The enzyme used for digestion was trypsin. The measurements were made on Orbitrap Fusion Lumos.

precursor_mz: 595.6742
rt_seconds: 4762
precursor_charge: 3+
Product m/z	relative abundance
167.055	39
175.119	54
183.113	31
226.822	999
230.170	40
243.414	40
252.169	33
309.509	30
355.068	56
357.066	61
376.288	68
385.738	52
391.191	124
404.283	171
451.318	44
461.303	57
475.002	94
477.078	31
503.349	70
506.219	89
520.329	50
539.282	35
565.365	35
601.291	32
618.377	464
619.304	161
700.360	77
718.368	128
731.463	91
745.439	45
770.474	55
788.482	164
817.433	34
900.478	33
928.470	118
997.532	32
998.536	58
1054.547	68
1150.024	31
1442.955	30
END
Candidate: (tmtpro)-VVDLGPT(-h2o)VVLDSER (confidence 90%)
PTMs: a TMTpro tag on the N-terminus and dehydration on T7; Calculated monoisotopic mass: 1784.0005 Da; Explained intensity: 50%; Cleavages seen: 12 of 13; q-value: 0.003; Species: Bdellovibrio bacteriovorus; Order taken from the database: S12-E13
Fragment matches: {"y1": 175.119, "y3": 391.191, "y4": 506.219, "y5": 619.304, "y6": 718.368, "y7": 817.433, "y8": 900.478, "y9": 997.532, "y10": 1054.547, "b1": 404.283, "b2": 503.349, "b3": 618.377, "b4": 731.463, "b5": 788.482, "y5-H2O": 601.291, "y6-H2O": 700.360, "b5-H2O": 770.474, "a1": 376.288, "int. T(-h2o)V": 183.113}